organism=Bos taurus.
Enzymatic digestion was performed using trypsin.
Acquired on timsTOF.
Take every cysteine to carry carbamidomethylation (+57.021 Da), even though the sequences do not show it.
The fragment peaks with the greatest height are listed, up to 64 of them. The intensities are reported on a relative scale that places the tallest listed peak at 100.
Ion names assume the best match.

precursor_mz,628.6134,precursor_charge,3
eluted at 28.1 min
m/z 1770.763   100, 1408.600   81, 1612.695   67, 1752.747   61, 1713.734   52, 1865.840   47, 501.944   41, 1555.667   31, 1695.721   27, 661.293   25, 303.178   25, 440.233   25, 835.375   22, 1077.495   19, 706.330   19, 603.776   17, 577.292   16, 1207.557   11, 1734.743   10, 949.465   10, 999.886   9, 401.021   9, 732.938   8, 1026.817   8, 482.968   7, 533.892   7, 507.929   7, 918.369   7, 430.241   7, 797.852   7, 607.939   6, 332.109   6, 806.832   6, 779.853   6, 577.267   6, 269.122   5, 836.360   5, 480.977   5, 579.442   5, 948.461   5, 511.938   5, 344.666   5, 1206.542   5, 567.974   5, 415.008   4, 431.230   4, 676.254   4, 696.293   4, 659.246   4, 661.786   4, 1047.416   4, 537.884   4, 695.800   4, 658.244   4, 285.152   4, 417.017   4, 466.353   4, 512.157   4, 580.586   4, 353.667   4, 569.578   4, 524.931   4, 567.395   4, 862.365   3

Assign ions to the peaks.
303.178	y2 +QR
440.233	y3 +H
577.292	y4 +H
706.330	y5 +E
353.667	y5(2+)
835.375	y6 +E
948.461	y7 +L
1077.495	y8 +E
1206.542	y9 +E
603.776	y9(2+)
661.293	y10(2+) +D
1408.600	y11 +S
1555.667	y12 +F
1612.695	y13 +G
1713.734	y14 +T
1770.763	y15 +G
344.666	y5-H2O(2+)
695.800	y11-H2O(2+)
696.293	y11-NH3(2+)
797.852	y13-H2O(2+)
1695.721	y14-H2O
1752.747	y15-H2O
918.369	b9-H2O
332.109	internal SDE

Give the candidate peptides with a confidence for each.
LGTGFSDEELEEHHQR, very likely